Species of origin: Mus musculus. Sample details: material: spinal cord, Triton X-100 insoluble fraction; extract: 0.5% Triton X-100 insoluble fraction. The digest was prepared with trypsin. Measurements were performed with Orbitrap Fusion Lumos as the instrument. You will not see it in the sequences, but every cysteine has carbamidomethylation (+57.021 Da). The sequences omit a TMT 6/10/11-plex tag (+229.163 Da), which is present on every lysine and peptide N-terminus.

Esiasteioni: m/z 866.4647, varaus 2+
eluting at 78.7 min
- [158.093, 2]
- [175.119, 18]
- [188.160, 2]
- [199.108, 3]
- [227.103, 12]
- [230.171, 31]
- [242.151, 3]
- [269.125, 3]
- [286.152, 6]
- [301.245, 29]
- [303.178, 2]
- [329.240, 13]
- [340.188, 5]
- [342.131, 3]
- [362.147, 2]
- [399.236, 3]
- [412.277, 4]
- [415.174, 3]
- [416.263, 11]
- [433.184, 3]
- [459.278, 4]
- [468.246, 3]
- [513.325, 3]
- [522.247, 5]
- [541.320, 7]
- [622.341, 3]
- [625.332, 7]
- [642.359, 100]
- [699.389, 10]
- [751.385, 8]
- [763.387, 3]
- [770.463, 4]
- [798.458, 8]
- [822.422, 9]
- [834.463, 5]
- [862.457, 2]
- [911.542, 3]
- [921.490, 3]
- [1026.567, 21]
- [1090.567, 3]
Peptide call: VM[+15.9949]ETGVIDPEIQR
Confidence: 99%
Mods: oxidation on M2
Monoisotopic mass: 1730.9076 Da
Precursor mass error: +4.2 ppm
Bond coverage: 8 of 12
Organism: Mus musculus
Residues whose order the peaks leave open: M2-T4, I7-D8, P9-E10
Fragment matches:
  158.09 y1-NH3
  175.12 y1
  199.11 int. PE-CO
  227.10 int. PE
  230.17 tag ion
  242.15 int. IQ
  286.15 y2-NH3
  301.25 a1
  303.18 y2
  329.24 b1
  340.19 int. PEI
  342.13 int. DPE
  399.24 y3-NH3
  412.28 b2-CH4SO
  416.26 y3
  468.25 int. PEIQ
  541.32 b3-CH4SO
  625.33 y5-NH3
  642.36 y5
  699.39 b5-CH4SO
  763.39 b5
  798.46 b6-CH4SO
  834.46 a6
  862.46 b6
  911.54 b7-CH4SO
  1026.57 y9
  1090.57 b8